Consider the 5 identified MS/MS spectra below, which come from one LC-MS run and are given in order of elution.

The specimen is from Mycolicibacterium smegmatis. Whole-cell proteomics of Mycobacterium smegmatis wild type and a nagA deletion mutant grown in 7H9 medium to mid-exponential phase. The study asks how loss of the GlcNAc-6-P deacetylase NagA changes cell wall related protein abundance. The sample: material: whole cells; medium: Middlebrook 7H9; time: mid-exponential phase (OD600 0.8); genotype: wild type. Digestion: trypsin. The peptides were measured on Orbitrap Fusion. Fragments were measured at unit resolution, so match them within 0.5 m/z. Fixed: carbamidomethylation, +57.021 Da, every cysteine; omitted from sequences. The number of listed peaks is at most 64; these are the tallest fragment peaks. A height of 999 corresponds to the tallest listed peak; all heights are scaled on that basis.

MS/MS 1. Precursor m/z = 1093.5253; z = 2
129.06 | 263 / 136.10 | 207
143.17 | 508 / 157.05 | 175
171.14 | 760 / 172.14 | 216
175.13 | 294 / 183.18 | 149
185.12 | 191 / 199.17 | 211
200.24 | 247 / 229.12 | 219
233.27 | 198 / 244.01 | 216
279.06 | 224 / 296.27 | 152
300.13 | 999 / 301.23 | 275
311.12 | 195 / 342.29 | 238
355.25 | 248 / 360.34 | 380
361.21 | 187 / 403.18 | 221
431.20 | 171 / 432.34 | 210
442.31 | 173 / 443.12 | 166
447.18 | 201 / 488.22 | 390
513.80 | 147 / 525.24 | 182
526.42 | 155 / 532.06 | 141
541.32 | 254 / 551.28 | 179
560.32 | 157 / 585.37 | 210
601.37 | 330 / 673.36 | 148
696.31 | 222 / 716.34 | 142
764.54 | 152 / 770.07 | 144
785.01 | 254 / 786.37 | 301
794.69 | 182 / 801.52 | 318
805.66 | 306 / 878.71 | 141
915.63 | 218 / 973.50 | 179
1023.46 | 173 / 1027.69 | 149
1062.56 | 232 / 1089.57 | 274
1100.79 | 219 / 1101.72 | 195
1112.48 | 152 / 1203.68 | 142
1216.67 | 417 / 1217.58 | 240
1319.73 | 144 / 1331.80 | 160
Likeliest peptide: AVEMFYDDDADLSIIQGRK
Conf.: probable, 90%
Calculated mass: 2185.0361 Da | Protein match: Ketol-acid reductoisomerase (NADP(+)) (ilvC, A0QUX8) | Species: Mycolicibacterium smegmatis
Ion assignments:
129.06 | 263 = y1-H2O / 136.10 | 207 = immonium Y
143.17 | 508 = a2 / 157.05 | 175 = unknown
171.14 | 760 = b2 / 172.14 | 216 = unknown
175.13 | 294 = unknown / 183.18 | 149 = unknown
185.12 | 191 = unknown / 199.17 | 211 = unknown
200.24 | 247 = unknown / 229.12 | 219 = unknown
233.27 | 198 = unknown / 244.01 | 216 = unknown
279.06 | 224 = unknown / 296.27 | 152 = unknown
300.13 | 999 = b3 / 301.23 | 275 = unknown
311.12 | 195 = unknown / 342.29 | 238 = y3-H2O
355.25 | 248 = unknown / 360.34 | 380 = y3
361.21 | 187 = unknown / 403.18 | 221 = a4
431.20 | 171 = b4 / 432.34 | 210 = unknown
442.31 | 173 = unknown / 443.12 | 166 = unknown
447.18 | 201 = unknown / 488.22 | 390 = y4
513.80 | 147 = unknown / 525.24 | 182 = unknown
526.42 | 155 = unknown / 532.06 | 141 = unknown
541.32 | 254 = unknown / 551.28 | 179 = unknown
560.32 | 157 = b5-H2O / 585.37 | 210 = unknown
601.37 | 330 = y5 / 673.36 | 148 = unknown
696.31 | 222 = unknown / 716.34 | 142 = unknown
764.54 | 152 = unknown / 770.07 | 144 = unknown
785.01 | 254 = unknown / 786.37 | 301 = unknown
794.69 | 182 = unknown / 801.52 | 318 = y7
805.66 | 306 = unknown / 878.71 | 141 = y15(2+)
915.63 | 218 = unknown / 973.50 | 179 = unknown
1023.46 | 173 = unknown / 1027.69 | 149 = unknown
1062.56 | 232 = unknown / 1089.57 | 274 = unknown
1100.79 | 219 = y10 / 1101.72 | 195 = unknown
1112.48 | 152 = unknown / 1203.68 | 142 = unknown
1216.67 | 417 = unknown / 1217.58 | 240 = unknown
1319.73 | 144 = unknown / 1331.80 | 160 = unknown

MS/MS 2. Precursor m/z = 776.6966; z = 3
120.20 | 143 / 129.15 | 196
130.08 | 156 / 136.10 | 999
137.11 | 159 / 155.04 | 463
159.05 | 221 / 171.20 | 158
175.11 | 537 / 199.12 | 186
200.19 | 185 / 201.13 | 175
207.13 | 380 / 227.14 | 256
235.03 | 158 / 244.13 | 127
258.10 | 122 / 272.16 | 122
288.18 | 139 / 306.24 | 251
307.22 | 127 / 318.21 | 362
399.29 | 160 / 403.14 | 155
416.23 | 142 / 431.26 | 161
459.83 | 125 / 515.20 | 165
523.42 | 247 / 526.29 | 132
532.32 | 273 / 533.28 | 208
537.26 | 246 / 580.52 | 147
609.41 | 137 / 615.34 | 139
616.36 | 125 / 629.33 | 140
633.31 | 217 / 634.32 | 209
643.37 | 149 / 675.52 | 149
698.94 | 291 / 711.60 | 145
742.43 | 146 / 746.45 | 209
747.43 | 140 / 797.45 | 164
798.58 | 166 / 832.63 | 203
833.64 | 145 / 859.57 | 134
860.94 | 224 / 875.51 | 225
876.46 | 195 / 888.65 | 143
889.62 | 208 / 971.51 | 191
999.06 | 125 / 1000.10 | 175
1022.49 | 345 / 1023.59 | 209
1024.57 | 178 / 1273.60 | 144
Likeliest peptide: YAPGYLNEFGGHFEITPEMR
Conf.: confident, 99%
Calculated mass: 2327.0681 Da | Protein match: Metallophosphoesterase (MSMEI_2584, I7G0F5) | Species: Mycolicibacterium smegmatis
Ion assignments:
120.20 | 143 = immonium F / 129.15 | 196 = unknown
130.08 | 156 = unknown / 136.10 | 999 = immonium Y
137.11 | 159 = unknown / 155.04 | 463 = unknown
159.05 | 221 = unknown / 171.20 | 158 = unknown
175.11 | 537 = y1 / 199.12 | 186 = unknown
200.19 | 185 = unknown / 201.13 | 175 = unknown
207.13 | 380 = a2 / 227.14 | 256 = unknown
235.03 | 158 = b2 / 244.13 | 127 = unknown
258.10 | 122 = unknown / 272.16 | 122 = unknown
288.18 | 139 = y2-H2O / 306.24 | 251 = y2
307.22 | 127 = unknown / 318.21 | 362 = unknown
399.29 | 160 = unknown / 403.14 | 155 = unknown
416.23 | 142 = unknown / 431.26 | 161 = unknown
459.83 | 125 = unknown / 515.20 | 165 = unknown
523.42 | 247 = unknown / 526.29 | 132 = unknown
532.32 | 273 = y4 / 533.28 | 208 = unknown
537.26 | 246 = unknown / 580.52 | 147 = y9(2+)
609.41 | 137 = unknown / 615.34 | 139 = y5-H2O
616.36 | 125 = unknown / 629.33 | 140 = unknown
633.31 | 217 = y5 / 634.32 | 209 = unknown
643.37 | 149 = unknown / 675.52 | 149 = unknown
698.94 | 291 = unknown / 711.60 | 145 = unknown
742.43 | 146 = unknown / 746.45 | 209 = y6
747.43 | 140 = unknown / 797.45 | 164 = unknown
798.58 | 166 = unknown / 832.63 | 203 = y14(2+)
833.64 | 145 = unknown / 859.57 | 134 = unknown
860.94 | 224 = unknown / 875.51 | 225 = y7
876.46 | 195 = unknown / 888.65 | 143 = unknown
889.62 | 208 = unknown / 971.51 | 191 = unknown
999.06 | 125 = y17(2+) / 1000.10 | 175 = unknown
1022.49 | 345 = y8 / 1023.59 | 209 = y8 isotope
1024.57 | 178 = unknown / 1273.60 | 144 = y11

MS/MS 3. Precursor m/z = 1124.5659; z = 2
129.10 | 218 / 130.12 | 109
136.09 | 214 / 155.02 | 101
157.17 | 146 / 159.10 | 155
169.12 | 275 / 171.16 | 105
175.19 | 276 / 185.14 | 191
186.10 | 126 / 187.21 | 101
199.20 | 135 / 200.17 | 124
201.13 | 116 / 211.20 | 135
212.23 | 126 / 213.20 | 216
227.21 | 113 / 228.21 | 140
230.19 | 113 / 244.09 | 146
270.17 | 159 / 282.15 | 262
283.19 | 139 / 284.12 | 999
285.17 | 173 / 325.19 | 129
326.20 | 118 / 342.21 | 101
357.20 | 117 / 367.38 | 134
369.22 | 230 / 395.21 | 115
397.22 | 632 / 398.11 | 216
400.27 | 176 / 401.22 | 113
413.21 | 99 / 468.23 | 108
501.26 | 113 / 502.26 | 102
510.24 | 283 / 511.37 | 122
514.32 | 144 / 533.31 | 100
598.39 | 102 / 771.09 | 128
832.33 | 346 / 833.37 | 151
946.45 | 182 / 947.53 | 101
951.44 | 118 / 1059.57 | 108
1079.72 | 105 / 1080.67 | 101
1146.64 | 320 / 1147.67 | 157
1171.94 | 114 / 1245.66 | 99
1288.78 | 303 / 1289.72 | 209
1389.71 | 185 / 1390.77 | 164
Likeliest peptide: DPALIDSFGSVSLNPYATGPAR
Conf.: confident, 99%
Calculated mass: 2247.1172 Da | Protein match: Aminotransferase/cysteine desulfurase (MSMEI_6196, I7GAN2) | Species: Mycolicibacterium smegmatis
Ion assignments:
129.10 | 218 = unknown / 130.12 | 109 = unknown
136.09 | 214 = immonium Y / 155.02 | 101 = unknown
157.17 | 146 = y1-H2O / 159.10 | 155 = unknown
169.12 | 275 = unknown / 171.16 | 105 = unknown
175.19 | 276 = y1 / 185.14 | 191 = a2
186.10 | 126 = unknown / 187.21 | 101 = unknown
199.20 | 135 = unknown / 200.17 | 124 = unknown
201.13 | 116 = unknown / 211.20 | 135 = unknown
212.23 | 126 = unknown / 213.20 | 216 = b2
227.21 | 113 = unknown / 228.21 | 140 = y2-H2O
230.19 | 113 = unknown / 244.09 | 146 = unknown
270.17 | 159 = unknown / 282.15 | 262 = unknown
283.19 | 139 = unknown / 284.12 | 999 = b3
285.17 | 173 = unknown / 325.19 | 129 = y3-H2O
326.20 | 118 = unknown / 342.21 | 101 = unknown
357.20 | 117 = unknown / 367.38 | 134 = unknown
369.22 | 230 = a4 / 395.21 | 115 = unknown
397.22 | 632 = b4 / 398.11 | 216 = b4 isotope
400.27 | 176 = y4 / 401.22 | 113 = unknown
413.21 | 99 = unknown / 468.23 | 108 = unknown
501.26 | 113 = y5 / 502.26 | 102 = unknown
510.24 | 283 = b5 / 511.37 | 122 = b5 isotope
514.32 | 144 = unknown / 533.31 | 100 = unknown
598.39 | 102 = unknown / 771.09 | 128 = unknown
832.33 | 346 = y8 / 833.37 | 151 = y8 isotope
946.45 | 182 = y9 / 947.53 | 101 = y9 isotope
951.44 | 118 = unknown / 1059.57 | 108 = y10
1079.72 | 105 = unknown / 1080.67 | 101 = unknown
1146.64 | 320 = y11 / 1147.67 | 157 = y11 isotope
1171.94 | 114 = unknown / 1245.66 | 99 = y12
1288.78 | 303 = unknown / 1289.72 | 209 = unknown
1389.71 | 185 = y14 / 1390.77 | 164 = y14 isotope

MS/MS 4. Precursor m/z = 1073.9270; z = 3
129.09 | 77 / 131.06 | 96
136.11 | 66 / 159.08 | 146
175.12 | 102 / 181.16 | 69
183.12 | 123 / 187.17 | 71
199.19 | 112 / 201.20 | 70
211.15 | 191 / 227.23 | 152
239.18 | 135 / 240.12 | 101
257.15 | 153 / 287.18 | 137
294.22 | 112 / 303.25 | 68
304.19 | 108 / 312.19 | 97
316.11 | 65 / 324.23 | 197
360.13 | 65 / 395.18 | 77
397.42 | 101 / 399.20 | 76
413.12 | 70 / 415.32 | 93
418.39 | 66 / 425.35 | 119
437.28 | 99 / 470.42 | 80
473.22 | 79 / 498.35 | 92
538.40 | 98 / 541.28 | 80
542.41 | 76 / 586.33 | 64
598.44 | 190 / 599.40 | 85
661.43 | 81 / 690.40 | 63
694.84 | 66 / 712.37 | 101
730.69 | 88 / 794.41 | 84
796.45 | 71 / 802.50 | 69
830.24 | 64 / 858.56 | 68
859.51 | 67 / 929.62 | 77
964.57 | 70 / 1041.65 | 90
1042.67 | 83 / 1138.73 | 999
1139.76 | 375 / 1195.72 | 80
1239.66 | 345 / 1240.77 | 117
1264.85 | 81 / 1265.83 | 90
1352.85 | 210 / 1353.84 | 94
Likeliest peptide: SAQQPTIIYTLTDEAPLLATYAFLPVVRK
Conf.: probable, 90%
Calculated mass: 3218.7591 Da | Protein match: Isocitrate dehydrogenase [NADP] (MSMEG_1654, A0QSZ3) | Species: Mycolicibacterium smegmatis
Ion assignments:
129.09 | 77 = y1-H2O / 131.06 | 96 = a2
136.11 | 66 = immonium Y / 159.08 | 146 = b2
175.12 | 102 = unknown / 181.16 | 69 = unknown
183.12 | 123 = unknown / 187.17 | 71 = unknown
199.19 | 112 = unknown / 201.20 | 70 = unknown
211.15 | 191 = unknown / 227.23 | 152 = unknown
239.18 | 135 = unknown / 240.12 | 101 = unknown
257.15 | 153 = unknown / 287.18 | 137 = b3
294.22 | 112 = unknown / 303.25 | 68 = y2
304.19 | 108 = unknown / 312.19 | 97 = unknown
316.11 | 65 = unknown / 324.23 | 197 = unknown
360.13 | 65 = unknown / 395.18 | 77 = unknown
397.42 | 101 = unknown / 399.20 | 76 = unknown
413.12 | 70 = unknown / 415.32 | 93 = b4
418.39 | 66 = unknown / 425.35 | 119 = unknown
437.28 | 99 = unknown / 470.42 | 80 = unknown
473.22 | 79 = unknown / 498.35 | 92 = unknown
538.40 | 98 = unknown / 541.28 | 80 = unknown
542.41 | 76 = unknown / 586.33 | 64 = unknown
598.44 | 190 = y5 / 599.40 | 85 = y5 isotope
661.43 | 81 = unknown / 690.40 | 63 = unknown
694.84 | 66 = unknown / 712.37 | 101 = unknown
730.69 | 88 = unknown / 794.41 | 84 = unknown
796.45 | 71 = unknown / 802.50 | 69 = unknown
830.24 | 64 = y15(2+) / 858.56 | 68 = y7
859.51 | 67 = unknown / 929.62 | 77 = y8
964.57 | 70 = unknown / 1041.65 | 90 = unknown
1042.67 | 83 = unknown / 1138.73 | 999 = unknown
1139.76 | 375 = unknown / 1195.72 | 80 = unknown
1239.66 | 345 = unknown / 1240.77 | 117 = unknown
1264.85 | 81 = y11 / 1265.83 | 90 = unknown
1352.85 | 210 = unknown / 1353.84 | 94 = unknown

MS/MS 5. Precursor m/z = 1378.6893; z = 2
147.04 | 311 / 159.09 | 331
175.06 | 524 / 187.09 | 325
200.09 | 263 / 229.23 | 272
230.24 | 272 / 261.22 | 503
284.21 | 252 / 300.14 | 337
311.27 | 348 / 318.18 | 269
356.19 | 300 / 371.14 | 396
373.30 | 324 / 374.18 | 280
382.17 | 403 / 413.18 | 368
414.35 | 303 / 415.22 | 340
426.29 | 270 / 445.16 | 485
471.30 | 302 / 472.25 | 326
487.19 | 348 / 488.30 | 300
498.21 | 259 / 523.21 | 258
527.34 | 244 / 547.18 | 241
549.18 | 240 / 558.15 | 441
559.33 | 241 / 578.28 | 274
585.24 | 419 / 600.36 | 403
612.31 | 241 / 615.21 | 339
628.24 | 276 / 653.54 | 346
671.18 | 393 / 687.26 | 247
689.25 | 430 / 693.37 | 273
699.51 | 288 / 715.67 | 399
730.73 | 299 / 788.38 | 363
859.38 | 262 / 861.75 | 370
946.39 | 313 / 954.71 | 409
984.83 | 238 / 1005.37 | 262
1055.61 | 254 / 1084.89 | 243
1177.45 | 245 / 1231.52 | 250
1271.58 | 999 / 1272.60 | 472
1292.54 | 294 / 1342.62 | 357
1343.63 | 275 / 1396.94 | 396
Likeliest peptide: SAQLASMVATLVLEAPGPQEWTWDR
Conf.: probable, 90%
Calculated mass: 2755.3640 Da | Protein match: Adenosine kinase (MSMEG_4270, A0R059) | Species: Mycolicibacterium smegmatis
Ion assignments:
147.04 | 311 = unknown / 159.09 | 331 = unknown
175.06 | 524 = y1 / 187.09 | 325 = unknown
200.09 | 263 = unknown / 229.23 | 272 = unknown
230.24 | 272 = unknown / 261.22 | 503 = unknown
284.21 | 252 = unknown / 300.14 | 337 = unknown
311.27 | 348 = unknown / 318.18 | 269 = unknown
356.19 | 300 = unknown / 371.14 | 396 = unknown
373.30 | 324 = unknown / 374.18 | 280 = unknown
382.17 | 403 = b4-H2O / 413.18 | 368 = unknown
414.35 | 303 = unknown / 415.22 | 340 = unknown
426.29 | 270 = unknown / 445.16 | 485 = unknown
471.30 | 302 = b5 / 472.25 | 326 = unknown
487.19 | 348 = unknown / 488.30 | 300 = unknown
498.21 | 259 = unknown / 523.21 | 258 = unknown
527.34 | 244 = unknown / 547.18 | 241 = unknown
549.18 | 240 = unknown / 558.15 | 441 = b6
559.33 | 241 = unknown / 578.28 | 274 = unknown
585.24 | 419 = unknown / 600.36 | 403 = unknown
612.31 | 241 = unknown / 615.21 | 339 = unknown
628.24 | 276 = unknown / 653.54 | 346 = unknown
671.18 | 393 = unknown / 687.26 | 247 = unknown
689.25 | 430 = b7 / 693.37 | 273 = unknown
699.51 | 288 = unknown / 715.67 | 399 = unknown
730.73 | 299 = unknown / 788.38 | 363 = b8
859.38 | 262 = b9 / 861.75 | 370 = unknown
946.39 | 313 = unknown / 954.71 | 409 = unknown
984.83 | 238 = y17(2+) / 1005.37 | 262 = unknown
1055.61 | 254 = b11-H2O / 1084.89 | 243 = unknown
1177.45 | 245 = unknown / 1231.52 | 250 = unknown
1271.58 | 999 = y10 / 1272.60 | 472 = y10 isotope
1292.54 | 294 = unknown / 1342.62 | 357 = y11
1343.63 | 275 = y11 isotope / 1396.94 | 396 = unknown